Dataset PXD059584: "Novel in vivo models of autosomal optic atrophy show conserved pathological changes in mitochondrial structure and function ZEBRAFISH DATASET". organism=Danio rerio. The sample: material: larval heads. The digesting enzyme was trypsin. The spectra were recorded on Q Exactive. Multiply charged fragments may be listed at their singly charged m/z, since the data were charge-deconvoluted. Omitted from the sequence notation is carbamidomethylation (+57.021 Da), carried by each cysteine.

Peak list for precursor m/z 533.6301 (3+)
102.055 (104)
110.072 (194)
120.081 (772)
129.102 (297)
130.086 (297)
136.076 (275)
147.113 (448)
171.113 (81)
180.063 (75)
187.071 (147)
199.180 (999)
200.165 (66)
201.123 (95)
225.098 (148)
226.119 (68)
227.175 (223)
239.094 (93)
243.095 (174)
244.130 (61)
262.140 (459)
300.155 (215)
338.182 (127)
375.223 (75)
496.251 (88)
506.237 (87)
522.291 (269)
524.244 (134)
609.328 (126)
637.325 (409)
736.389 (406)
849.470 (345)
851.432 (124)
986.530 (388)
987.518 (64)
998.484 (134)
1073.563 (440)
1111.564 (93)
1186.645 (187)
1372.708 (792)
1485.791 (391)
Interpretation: ILGEISHIVDFLDK
Chance of being right: 0.99
Next best: none close
Mods: none; Calculated mass: 1597.8716 Da; Share of listed intensity explained: 84%; Bond coverage: 12 of 13; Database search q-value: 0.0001; From protein: Cytochrome P450 2X7 (cyp2x7, F1QSM3); Species: Danio rerio; Precursor neutral mass: 1597.868 Da
Peak labels:
ion	m/z
y1	147.11
y2	262.14
y3	375.22
y4	522.29
y5	637.33
y6	736.39
y7	849.47
y8	986.53
y9	1073.56
y10	1186.65
y12	1372.71
y13	1485.79
b2	227.18
y1-18	129.10
y1-17	130.09
y2-18	244.13
a2	199.18
int LG	171.11
int GE	187.07
int IS	201.12
int SH	225.10
int LGE	300.16
int ISH	338.18
imm. E	102.06
imm. H	110.07
imm. F	120.08